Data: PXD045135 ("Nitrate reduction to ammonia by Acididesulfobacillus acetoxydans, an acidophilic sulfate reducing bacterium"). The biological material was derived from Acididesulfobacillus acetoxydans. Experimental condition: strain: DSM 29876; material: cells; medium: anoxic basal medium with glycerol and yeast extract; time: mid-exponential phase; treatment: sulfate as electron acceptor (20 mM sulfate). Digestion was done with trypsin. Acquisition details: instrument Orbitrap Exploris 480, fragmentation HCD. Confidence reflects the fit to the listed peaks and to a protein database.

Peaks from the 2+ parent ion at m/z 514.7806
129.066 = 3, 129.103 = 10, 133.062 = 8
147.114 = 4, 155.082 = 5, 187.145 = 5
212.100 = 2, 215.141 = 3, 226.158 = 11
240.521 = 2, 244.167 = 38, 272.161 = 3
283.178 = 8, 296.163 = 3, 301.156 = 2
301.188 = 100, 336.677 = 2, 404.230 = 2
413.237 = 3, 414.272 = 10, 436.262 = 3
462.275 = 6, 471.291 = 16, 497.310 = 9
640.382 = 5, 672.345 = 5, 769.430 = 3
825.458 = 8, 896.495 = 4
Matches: {"IRQLEQGAGG": "fairly confident"}
Mods: none; Molecular formula: C42H73N15O15; Calculated monoisotopic mass: 1027.5411 Da; Share of listed intensity explained: 11%; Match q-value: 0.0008; Protein: UvrB/UvrC protein (DEACI_0690, A0A8S0WW49); Protein positions: 157-166; Species: Acididesulfobacillus acetoxydans; Neutral mass: 1027.547 Da; Order not fixed by the main ion series: I1-E5, Q6-G7
Explained peaks: 133.062 [y2], 404.230 [b7-H2O(2+)], 413.237 [b7(2+)], 640.382 [b5], 825.458 [b7], 896.495 [b8]